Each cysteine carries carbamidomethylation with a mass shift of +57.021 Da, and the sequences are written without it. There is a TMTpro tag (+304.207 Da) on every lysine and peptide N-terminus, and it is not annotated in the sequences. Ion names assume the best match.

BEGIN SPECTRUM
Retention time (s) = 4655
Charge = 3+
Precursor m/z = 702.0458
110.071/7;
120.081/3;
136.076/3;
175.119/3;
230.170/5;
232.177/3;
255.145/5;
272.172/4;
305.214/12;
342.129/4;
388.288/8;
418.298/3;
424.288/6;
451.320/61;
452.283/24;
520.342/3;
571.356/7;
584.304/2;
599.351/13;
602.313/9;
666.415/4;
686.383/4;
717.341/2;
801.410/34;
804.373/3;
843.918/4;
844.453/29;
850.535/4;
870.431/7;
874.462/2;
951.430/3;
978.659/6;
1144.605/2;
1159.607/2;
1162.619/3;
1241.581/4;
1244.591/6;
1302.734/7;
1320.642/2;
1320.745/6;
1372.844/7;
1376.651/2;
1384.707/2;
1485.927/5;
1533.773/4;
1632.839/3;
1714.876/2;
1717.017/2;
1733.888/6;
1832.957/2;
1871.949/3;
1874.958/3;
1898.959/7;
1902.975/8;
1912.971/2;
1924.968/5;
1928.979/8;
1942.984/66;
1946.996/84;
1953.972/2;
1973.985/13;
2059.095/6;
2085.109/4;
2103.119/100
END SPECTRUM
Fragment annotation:
120.081 imm F
175.119 y1
255.145 y2-NH3
272.172 y2
305.214 tag ion
418.298 b1
571.356 y5
666.415 b3
843.918 y16++
1320.642 y13-NH3
1533.773 b12
1632.839 b13
1733.888 b14
1832.957 b15
Peptide call: ITFTPSSGISSEVTVPR with a sodium ion in place of a proton (+21.982 Da); the site is not settled (possible, 40%)

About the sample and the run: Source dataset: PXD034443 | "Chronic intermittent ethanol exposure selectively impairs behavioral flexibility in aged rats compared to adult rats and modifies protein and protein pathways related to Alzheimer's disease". Derived from Rattus norvegicus. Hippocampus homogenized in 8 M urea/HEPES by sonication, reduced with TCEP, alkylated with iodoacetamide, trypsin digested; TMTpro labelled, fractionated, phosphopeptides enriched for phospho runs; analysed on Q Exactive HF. Cleavage enzyme: trypsin. MS/MS acquired on Q Exactive HF.